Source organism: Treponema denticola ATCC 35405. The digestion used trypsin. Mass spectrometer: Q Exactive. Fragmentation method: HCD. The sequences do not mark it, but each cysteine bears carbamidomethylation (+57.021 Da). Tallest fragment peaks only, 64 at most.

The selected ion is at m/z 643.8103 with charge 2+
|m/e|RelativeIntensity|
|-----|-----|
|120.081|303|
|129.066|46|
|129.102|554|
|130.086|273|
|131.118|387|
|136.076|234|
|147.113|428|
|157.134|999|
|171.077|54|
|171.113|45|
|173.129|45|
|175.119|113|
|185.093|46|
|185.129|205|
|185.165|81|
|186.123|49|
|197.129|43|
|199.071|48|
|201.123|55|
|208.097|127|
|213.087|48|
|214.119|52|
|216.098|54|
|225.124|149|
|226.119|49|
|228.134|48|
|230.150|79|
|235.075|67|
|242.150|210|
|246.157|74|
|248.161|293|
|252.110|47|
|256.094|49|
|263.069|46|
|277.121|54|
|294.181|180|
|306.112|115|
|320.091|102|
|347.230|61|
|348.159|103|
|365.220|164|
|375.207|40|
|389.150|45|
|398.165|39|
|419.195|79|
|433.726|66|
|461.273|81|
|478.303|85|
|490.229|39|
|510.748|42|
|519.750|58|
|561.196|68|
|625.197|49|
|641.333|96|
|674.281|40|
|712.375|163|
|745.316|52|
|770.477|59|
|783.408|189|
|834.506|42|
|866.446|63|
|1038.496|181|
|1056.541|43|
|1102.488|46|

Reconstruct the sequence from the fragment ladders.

The precursor is at m/z 643.8103, its charge is 2+, and its neutral mass is 1285.606 Da.

y ladder, read from the C-terminal end, beginning with water plus a proton (19.018):
y1 147.113: +128.095 = K
y2 294.181: +147.068 = F
y3 365.220: +71.039 = A
y4 478.303: +113.083 = L/I
y5 641.333: +163.030 = M(+31.99)
y6 712.375: +71.042 = A
y7 783.408: +71.033 = A
y 1102.488: +319.080 = a stretch that the mass alone does not identify
Going from the last y ion to the whole peptide (MH+): 184.13 = a gap, perhaps A + L/I

b series from the N-terminal end, starting value H+ (1.007):
b2 185.129: +184.122 = a gap, perhaps A + L/I
b3 242.150: +57.021 = G

From b 242.150, y 783.408 and the neutral mass: 262.06 = a gap, perhaps D + M(+15.99), or M + M

The steps fix {184.122}G{262.06}AAM[+31.9898]LAFK, where a mass stands for residues that they leave open. Leu and Ile weigh the same, so both are written L.

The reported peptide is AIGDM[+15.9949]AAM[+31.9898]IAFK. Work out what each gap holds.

184.122 Da is AI, whose residues add up to 184.121.
262.06 Da is DM[+15.9949], whose residues add up to 262.062.
Calculated mass 1285.605 Da; observed 1285.606 Da.

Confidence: fairly confident, 90%
Assignments: 120.08 [imm F], 129.10 [y1-H2O], 130.09 [y1-NH3], 147.11 [y1], 157.13 [a2], 171.11 [internal-IG], 185.13 [b2], 235.08 [internal-AM[+31.9898]], 242.15 [b3], 263.07 [internal-DM[+15.9949]], 277.12 [internal-M[+31.9898]I], 294.18 [y2], 306.11 [internal-AAM[+31.9898]], 320.09 [internal-GDM[+15.9949]], 348.16 [internal-AM[+31.9898]I], 365.22 [y3], 419.20 [internal-AAM[+31.9898]I], 461.27 [y4-NH3], 478.30 [y4], 641.33 [y5], 712.38 [y6], 745.32 [b8-CH4SO], 783.41 [y7], 866.45 [y8-CH4SO], 1038.50 [y10-CH4SO], 1102.49 [y10]